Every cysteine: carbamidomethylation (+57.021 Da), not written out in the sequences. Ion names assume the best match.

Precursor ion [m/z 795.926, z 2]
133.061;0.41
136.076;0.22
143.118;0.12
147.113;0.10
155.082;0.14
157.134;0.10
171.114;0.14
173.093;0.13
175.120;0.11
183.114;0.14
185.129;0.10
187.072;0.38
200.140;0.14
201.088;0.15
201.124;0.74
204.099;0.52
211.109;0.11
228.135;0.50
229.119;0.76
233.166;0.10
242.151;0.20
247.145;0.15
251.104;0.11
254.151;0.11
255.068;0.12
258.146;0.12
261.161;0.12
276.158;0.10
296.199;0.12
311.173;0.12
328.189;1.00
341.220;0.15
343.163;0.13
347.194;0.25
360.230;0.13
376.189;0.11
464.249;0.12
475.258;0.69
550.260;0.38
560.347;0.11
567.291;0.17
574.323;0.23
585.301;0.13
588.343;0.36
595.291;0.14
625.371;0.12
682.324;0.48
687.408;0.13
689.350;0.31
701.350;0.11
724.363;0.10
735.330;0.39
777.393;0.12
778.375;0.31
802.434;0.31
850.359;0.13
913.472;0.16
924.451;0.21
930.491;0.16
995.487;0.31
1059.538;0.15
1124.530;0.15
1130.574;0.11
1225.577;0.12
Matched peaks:
m/z 133.06: y1
m/z 187.07: y2-NH3
m/z 201.12: a2
m/z 204.10: y2
m/z 211.11: b2-H2O
m/z 229.12: b2
m/z 242.15: ALG internal
m/z 328.19: b3
m/z 360.23: IVF internal
m/z 475.26: b4
m/z 560.35: a5
m/z 588.34: b5
m/z 687.41: b6
m/z 802.43: b7
Potential peptides:
1. DIVFLVDGSSALGLAN (prob. 0.99)
Modified residues: none | Formula: C71H115N17O24 | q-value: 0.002 | Source protein: Collagen alpha-3(VI) chain (COL6A3, P12111) | Position in protein: 445-460 | Species: Homo sapiens | Cleavage: one end was not made by the enzyme

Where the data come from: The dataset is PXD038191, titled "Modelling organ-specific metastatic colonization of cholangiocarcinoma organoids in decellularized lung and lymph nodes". The biological material was derived from Homo sapiens. Decellularized human lung and lymph node extracellular matrix scaffolds were profiled by proteomics to define tissue-specific ECM composition. The scaffolds serve as a model of metastatic colonization by cholangiocarcinoma organoids. This deposit covers the decellularized tissue samples, label-free. Conditions of this sample: material: decellularized lung tissue. Proteins were cut into peptides with trypsin. Peptides were fragmented with HCD and the spectra were recorded on Orbitrap Fusion Lumos.